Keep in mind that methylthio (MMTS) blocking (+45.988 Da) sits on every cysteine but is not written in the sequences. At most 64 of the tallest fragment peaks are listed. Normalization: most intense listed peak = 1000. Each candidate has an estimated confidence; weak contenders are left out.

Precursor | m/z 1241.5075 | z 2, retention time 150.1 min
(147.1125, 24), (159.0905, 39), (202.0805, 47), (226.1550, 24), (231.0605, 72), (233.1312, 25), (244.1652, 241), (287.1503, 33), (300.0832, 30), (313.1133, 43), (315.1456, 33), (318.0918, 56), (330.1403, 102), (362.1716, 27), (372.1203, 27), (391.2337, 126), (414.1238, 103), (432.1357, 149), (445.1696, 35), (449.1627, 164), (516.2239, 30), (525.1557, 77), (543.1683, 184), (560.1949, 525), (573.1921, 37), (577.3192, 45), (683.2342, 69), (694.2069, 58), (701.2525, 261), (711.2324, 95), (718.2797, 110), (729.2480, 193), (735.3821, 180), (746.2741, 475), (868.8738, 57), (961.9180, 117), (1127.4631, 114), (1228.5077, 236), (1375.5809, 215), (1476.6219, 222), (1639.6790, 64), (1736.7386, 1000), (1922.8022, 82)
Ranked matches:
1. DDSNQWPYTFTCQDGTWFPK - confident
Molecular formula: C112H148N26O35S2
Matched intensity: 85%
Bonds covered: 15 of 19
Protein's organism: Heligmosomoides polygyrus
Termini: one end was not made by the enzyme
Annotated peaks: y1 147.1125; imm. W 159.0905; int SN 202.0805; y2-H2O 226.1550; b2 231.0605; y2 244.1652; int QW-CO 287.1503; b3-H2O 300.0832; int QW 315.1456; b3 318.0918; int SNQ 330.1403; int PYT 362.1716; y3 391.2337; b4-H2O 414.1238; b4 432.1357; int DSNQ 445.1696; b5-NH3 543.1683; b5 560.1949; y4 577.3192; a6 718.2797; b6-NH3 729.2480; y6 735.3821; b6 746.2741; y14^2+ 868.8738; y15^2+ 961.9180; y9 1127.4631; y10 1228.5077; y11 1375.5809; y12 1476.6219; y13 1639.6790; y14 1736.7386; y15 1922.8022

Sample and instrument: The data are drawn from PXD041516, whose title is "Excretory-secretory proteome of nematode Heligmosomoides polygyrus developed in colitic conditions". Source species: Heligmosomoides polygyrus bakeri. Experimental condition: material: excretory-secretory products; time: L4 stage (6 days post infection). For digestion, trypsin was used. The experiment used LTQ Orbitrap Elite as its mass spectrometer.